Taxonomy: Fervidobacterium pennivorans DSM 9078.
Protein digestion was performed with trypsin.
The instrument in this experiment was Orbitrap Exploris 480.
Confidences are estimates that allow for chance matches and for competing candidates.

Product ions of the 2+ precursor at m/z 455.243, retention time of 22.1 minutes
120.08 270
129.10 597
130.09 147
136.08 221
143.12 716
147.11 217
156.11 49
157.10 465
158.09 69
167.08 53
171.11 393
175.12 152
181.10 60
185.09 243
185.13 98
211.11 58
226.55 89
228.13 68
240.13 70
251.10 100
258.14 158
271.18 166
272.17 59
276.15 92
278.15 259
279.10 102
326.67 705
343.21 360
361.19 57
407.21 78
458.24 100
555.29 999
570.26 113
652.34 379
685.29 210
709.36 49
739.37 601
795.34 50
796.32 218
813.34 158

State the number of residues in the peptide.
Number of residues: 9.

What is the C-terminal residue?
R, that is, arginine.

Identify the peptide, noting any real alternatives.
{"AVSPPDAPR": 0.99}

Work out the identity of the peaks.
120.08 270 none
129.10 597 none
130.09 147 none
136.08 221 none
143.12 716 a_2
147.11 217 none
156.11 49 none
157.10 465 internal SP-CO
158.09 69 y_1-NH3
167.08 53 internal SP-H2O
171.11 393 b_2
175.12 152 y_1
181.10 60 none
185.09 243 internal SP
185.13 98 none
211.11 58 none
226.55 89 none
228.13 68 none
240.13 70 b_3-H2O
251.10 100 none
258.14 158 b_3
271.18 166 none
272.17 59 y_2
276.15 92 none
278.15 259 y_5(2+)
279.10 102 none
326.67 705 y_6(2+)
343.21 360 y_3
361.19 57 y_7-H2O(2+)
407.21 78 none
458.24 100 y_4
555.29 999 y_5
570.26 113 none
652.34 379 y_6
685.29 210 none
709.36 49 none
739.37 601 y_7
795.34 50 none
796.32 218 none
813.34 158 none

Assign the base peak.
m/z 555.29 is assigned as y_5, that is, the last 5 residues (PDAPR), charge 1+.

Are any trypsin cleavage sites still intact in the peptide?
None present.

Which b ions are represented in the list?
b2 and b3.